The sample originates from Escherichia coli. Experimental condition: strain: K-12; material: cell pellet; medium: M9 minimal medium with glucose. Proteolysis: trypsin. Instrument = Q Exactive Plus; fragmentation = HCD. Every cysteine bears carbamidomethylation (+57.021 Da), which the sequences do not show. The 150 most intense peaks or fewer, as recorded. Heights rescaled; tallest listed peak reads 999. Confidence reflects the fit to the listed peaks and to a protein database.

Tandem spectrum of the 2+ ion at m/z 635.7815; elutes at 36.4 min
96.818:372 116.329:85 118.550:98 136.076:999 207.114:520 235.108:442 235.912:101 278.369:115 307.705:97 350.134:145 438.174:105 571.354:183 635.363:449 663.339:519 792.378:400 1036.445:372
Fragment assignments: 663.34 (y7) | 792.38 (y8 +E) | 1036.45 (y10 +DE) | 235.11 (b2 +YA) | 350.13 (b3 +D) | 207.11 (a2) | 136.08 (imm Y)
Peptide: YADEESSASGVR
How sure: 0.90
Not ruled out: none
PTMs: none; Calculated mass: 1269.5473 Da; Cleavages seen: 4 of 11; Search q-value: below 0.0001; Residues whose order the peaks leave open: Y1-A2, S6-R12